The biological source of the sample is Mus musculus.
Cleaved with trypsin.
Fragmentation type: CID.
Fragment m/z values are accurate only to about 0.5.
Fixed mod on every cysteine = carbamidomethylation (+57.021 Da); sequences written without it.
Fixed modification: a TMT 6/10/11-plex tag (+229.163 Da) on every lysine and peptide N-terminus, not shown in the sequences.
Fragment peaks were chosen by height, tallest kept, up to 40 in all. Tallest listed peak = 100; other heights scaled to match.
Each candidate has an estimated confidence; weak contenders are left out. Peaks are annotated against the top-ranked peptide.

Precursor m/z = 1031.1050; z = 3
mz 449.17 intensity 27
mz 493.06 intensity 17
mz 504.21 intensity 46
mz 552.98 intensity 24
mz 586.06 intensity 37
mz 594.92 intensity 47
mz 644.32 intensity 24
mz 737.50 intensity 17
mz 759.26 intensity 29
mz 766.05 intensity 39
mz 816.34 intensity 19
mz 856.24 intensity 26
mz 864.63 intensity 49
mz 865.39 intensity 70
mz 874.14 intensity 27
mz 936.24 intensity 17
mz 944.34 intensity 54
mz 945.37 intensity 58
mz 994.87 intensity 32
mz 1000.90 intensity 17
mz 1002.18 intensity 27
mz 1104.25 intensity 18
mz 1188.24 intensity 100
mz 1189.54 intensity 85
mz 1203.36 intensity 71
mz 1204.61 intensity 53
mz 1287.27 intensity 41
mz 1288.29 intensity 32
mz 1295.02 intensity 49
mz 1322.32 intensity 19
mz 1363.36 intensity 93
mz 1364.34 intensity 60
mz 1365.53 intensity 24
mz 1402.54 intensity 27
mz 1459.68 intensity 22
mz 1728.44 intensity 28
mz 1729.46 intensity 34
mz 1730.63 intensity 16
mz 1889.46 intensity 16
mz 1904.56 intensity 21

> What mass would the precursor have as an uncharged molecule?
Applying (m/z − 1.00728) × 3 yields 3090.293 Da.

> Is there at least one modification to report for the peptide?
None to report.

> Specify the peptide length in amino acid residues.
Residue count: 25.

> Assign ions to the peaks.
| m/z | ion |
|---|---|
| 449.17 | y4 |
| 504.21 | b2 |
| 586.06 | y5 |
| 594.92 | y10++ |
| 644.32 | y11++ |
| 737.50 | y12++ |
| 759.26 | b5 |
| 766.05 | y13++ |
| 816.34 | y14++ or b6 |
| 856.24 | y7-H2O or y15-NH3++ |
| 864.63 | y15++ |
| 874.14 | y7 |
| 936.24 | y16-NH3++ or y16-H2O++ |
| 944.34 | b7 |
| 945.37 | y16++ |
| 994.87 | y17++ |
| 1002.18 | y8 |
| 1104.25 | b8 |
| 1188.24 | y10 |
| 1189.54 | b19++ |
| 1203.36 | b9 |
| 1287.27 | y11 |
| 1288.29 | y11 isotope |
| 1295.02 | y23++ |
| 1322.32 | b21++ |
| 1363.36 | b10 |
| 1364.34 | b10 isotope |
| 1402.54 | b22++ |
| 1728.44 | y15 |
| 1729.46 | y15 isotope |

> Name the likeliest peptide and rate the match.
CNPGTGQCVCPTGWVGEQCQHCGGR
Confidence: 99%

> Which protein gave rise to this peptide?
Attractin (Atrn, Q9WU60), residues 110 to 134.

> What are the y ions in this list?
y4, y5, y7, y8, y10, y11, y12, y13, y15, y16, y17 and y23.

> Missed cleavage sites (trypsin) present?
No.